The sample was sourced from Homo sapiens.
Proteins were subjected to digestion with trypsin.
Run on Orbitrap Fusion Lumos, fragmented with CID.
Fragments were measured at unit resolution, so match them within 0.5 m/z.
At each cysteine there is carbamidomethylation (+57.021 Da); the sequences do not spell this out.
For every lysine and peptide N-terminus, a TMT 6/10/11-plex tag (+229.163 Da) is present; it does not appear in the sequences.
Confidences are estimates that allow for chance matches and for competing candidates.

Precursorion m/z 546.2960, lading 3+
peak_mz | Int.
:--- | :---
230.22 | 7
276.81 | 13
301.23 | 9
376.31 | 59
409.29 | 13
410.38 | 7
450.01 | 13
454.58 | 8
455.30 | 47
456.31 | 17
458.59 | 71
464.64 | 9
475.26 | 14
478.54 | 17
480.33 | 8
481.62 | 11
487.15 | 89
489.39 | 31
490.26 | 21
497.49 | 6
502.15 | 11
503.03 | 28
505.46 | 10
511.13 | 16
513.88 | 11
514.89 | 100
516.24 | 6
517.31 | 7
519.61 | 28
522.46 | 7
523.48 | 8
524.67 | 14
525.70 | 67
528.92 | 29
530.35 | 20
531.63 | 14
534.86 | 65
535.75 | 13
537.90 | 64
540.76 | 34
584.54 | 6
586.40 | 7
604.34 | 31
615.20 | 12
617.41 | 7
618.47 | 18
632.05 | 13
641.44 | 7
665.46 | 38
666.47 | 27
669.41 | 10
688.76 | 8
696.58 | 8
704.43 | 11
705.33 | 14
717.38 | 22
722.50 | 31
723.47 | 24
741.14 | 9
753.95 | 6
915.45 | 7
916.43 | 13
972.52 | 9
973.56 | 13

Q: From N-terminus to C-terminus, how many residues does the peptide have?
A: It has 14 residues.

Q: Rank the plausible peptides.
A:
* APGPIGPNSAHFSR (99%)

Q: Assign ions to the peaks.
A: 301.23 b1; 409.29 y3; 455.30 b3; 456.31 b3 isotope; 458.59 y8^2+ or b8-18^2+; 487.15 y9^2+; 511.13 b9^2+; 615.20 b11^2+; 617.41 y5; 665.46 b5; 688.76 b12^2+; 704.43 y6; 722.50 b6; 915.45 y8; 972.52 y9

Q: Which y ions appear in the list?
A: y3, y5, y6, y8 and y9.

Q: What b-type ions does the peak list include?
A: b1, b3, b5, b6, b9, b11 and b12.

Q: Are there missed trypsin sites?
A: No.

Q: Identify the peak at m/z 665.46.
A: The m/z 665.46 peak is b5, meaning the first 5 residues (APGPI), charge 1+.